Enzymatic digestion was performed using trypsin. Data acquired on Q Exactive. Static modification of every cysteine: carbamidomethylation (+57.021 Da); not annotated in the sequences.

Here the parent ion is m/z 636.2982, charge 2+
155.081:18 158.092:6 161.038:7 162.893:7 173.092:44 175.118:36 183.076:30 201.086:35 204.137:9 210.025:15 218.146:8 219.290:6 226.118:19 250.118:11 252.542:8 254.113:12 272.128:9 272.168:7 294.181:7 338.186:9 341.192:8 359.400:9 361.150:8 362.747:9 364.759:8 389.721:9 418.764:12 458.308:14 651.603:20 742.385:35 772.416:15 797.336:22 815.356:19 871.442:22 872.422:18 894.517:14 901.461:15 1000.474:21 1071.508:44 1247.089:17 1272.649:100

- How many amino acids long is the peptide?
  Residues: 10.

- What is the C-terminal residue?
  Lysine, symbol K.

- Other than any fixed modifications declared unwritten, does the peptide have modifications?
  Nope.

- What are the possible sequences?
  1) EAAEEERYFK, firm

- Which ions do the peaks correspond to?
  173.092 is a2, 183.076 is b2-H2O, 201.086 is b2, 254.113 is b3-H2O, 272.128 is b3, 294.181 is y2, 742.385 is y5, 797.336 is b7-H2O, 815.356 is b7, 871.442 is y6, 1000.474 is y7, 1071.508 is y8